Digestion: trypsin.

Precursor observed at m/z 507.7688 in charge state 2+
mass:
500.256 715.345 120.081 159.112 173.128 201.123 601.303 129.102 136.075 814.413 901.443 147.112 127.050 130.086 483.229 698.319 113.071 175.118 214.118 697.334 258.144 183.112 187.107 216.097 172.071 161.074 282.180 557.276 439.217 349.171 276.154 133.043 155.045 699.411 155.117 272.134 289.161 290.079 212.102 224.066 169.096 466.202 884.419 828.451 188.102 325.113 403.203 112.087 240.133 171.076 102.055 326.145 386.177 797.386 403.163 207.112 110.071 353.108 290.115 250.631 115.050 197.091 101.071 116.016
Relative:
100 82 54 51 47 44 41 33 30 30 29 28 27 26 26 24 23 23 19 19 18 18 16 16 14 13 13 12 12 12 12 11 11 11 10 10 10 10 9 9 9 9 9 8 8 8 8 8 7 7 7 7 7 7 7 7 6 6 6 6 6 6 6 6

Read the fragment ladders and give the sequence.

For the precursor at m/z 507.7688 in charge state 2+, the neutral mass is 1013.523 Da.

Stepping through the y ions from the C-terminus, beginning from water plus a proton (19.018):
y1 175.118: +156.100 = R
y2 289.161: +114.043 = N
y3 403.203: +114.042 = N
y4 500.256: +97.053 = P
y5 601.303: +101.047 = T
y6 715.345: +114.042 = N
y7 814.413: +99.068 = V
y8 901.443: +87.030 = S
Last y -> MH+ (whole peptide): 113.09 = L/I

LSVNTPNNR matches; calculated mass 1013.525 Da. These steps cannot tell L from I.

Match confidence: 99%
Peak identities:
112.087	immonium R-NH3
159.112	internal-SV-CO
169.096	internal-SV-H2O
173.128	a(2)
175.118	y(1)
183.112	b(2)-H2O
187.107	internal-SV
188.102	internal-NT-CO
201.123	b(2)
212.102	internal-PN
214.118	internal-VN
216.097	internal-NT
250.631	y(4)^2
272.134	y(2)-NH3
282.180	b(3)-H2O
289.161	y(2)
326.145	internal-PNN
349.171	y(6)-H2O^2
386.177	y(3)-NH3
403.203	y(3)
483.229	y(4)-NH3
500.256	y(4)
601.303	y(5)
697.334	y(6)-H2O
698.319	y(6)-NH3
715.345	y(6)
797.386	y(7)-NH3
814.413	y(7)
884.419	y(8)-NH3
901.443	y(8)